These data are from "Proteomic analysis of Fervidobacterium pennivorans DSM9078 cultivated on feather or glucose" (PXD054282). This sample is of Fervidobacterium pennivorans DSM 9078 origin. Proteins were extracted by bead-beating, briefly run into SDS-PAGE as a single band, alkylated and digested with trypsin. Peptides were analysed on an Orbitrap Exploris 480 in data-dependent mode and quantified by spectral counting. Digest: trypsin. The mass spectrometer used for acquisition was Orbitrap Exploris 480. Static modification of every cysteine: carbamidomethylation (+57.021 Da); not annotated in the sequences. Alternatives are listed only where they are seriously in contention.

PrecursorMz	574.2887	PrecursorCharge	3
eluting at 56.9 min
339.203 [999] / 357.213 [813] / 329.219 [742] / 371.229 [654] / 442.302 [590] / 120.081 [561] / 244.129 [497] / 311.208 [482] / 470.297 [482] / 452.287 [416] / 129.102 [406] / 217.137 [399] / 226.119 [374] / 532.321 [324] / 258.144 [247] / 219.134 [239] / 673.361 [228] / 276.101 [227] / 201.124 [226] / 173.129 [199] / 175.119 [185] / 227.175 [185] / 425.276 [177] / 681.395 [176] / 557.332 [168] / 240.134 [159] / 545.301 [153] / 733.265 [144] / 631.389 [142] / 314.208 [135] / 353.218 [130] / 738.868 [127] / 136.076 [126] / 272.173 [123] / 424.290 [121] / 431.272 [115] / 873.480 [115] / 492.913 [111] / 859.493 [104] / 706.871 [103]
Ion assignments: y1+ at 175.12; y4+ at 431.27; y5+ at 532.32; y6+ at 631.39; y8+ at 859.49; y15++ at 738.87; y15+++ at 492.91; y15-CH4SO++ at 706.87; a2+ at 217.14
Proposed peptide: MIPGMGGAM[Oxidation]DLVTGAKR, probability 55%; MIPGM[Oxidation]GGAMDLVTGAKR, probability 30%
Same sequence; the site is what is uncertain.
Organism: Fervidobacterium pennivorans; Precursor neutral mass: 1719.844 Da
Apparently also in the isolation window: KINPDIPASLQEQIR [z=3] - y4+ at 545.30; y5+ at 673.36; b6+ at 681.40; y7+ at 873.48